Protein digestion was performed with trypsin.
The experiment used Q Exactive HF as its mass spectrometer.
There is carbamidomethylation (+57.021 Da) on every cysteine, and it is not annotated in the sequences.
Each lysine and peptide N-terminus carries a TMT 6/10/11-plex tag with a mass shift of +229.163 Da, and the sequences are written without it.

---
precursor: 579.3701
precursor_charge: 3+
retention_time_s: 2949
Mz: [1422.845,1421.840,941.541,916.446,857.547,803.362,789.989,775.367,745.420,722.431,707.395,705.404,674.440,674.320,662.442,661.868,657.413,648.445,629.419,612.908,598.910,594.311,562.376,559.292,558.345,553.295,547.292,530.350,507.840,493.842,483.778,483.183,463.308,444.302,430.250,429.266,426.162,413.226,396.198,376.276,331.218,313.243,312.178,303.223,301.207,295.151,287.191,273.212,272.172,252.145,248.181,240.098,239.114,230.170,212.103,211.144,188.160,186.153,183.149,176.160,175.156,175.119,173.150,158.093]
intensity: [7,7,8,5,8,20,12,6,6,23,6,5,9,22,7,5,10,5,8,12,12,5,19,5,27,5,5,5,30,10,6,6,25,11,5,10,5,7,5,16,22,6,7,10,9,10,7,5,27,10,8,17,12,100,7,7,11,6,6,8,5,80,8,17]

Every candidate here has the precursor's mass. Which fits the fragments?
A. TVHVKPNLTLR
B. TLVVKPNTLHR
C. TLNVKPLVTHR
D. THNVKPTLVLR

TLNVKPLVTHR, option C. How many b and y ions match? 3 for A, 4 for B, 11 for C and 3 for D.

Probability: 0.99
Fragment annotation: 175.119 y1, 312.178 y2, 413.226 y3, 722.431 y6, 331.218 b1, 444.302 b2, 558.345 b3, 657.413 b4, 507.840 b5(2+), 612.908 b7(2+), 662.442 b8(2+), 158.093 y1-17, 295.151 y2-17, 396.198 y3-17, 705.404 y6-17, 303.223 a1, 530.350 a3, 629.419 a4, 230.170 tag ion